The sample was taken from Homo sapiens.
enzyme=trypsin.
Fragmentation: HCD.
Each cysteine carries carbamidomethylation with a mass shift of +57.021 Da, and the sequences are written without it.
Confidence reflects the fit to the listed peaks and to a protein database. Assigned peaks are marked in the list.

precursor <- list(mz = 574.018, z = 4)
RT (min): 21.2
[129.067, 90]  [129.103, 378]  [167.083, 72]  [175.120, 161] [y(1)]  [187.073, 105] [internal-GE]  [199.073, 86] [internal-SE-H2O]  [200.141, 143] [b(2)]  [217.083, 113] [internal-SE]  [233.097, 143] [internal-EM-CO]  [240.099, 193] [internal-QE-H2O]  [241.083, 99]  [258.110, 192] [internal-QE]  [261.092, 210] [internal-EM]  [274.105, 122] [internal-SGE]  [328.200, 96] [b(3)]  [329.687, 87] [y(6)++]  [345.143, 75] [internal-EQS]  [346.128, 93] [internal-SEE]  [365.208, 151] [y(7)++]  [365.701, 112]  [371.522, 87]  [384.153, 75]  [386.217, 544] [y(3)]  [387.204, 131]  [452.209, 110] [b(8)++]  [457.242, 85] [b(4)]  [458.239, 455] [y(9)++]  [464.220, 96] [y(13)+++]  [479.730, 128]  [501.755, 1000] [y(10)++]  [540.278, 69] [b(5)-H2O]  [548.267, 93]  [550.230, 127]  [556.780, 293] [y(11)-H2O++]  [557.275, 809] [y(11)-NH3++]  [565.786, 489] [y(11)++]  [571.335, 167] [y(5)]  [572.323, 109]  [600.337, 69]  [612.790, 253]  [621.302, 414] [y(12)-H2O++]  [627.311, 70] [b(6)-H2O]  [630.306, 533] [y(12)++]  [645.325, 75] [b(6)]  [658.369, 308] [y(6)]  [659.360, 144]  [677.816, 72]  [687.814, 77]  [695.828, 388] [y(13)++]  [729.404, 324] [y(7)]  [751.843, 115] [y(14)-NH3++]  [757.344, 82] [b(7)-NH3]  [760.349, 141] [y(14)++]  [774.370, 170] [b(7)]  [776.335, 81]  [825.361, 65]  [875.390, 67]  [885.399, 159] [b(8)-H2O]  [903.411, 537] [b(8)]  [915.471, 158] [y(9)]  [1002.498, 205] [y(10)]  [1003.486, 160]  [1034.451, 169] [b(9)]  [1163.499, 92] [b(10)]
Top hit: AKQETSEEMEQSGEASGKPNR (prob. 0.99)
Molecular formula: C90H149N29O39S | Theoretical neutral mass: 2292.0288 Da | Intensity explained: 80% | Backbone bonds with an ion: 15 of 20 | Organism: Homo sapiens | Measured neutral mass: 2292.043 Da | Order not shown by the fragments: A1-K2, T5-S6, G13-E14, G17-K18, P19-N20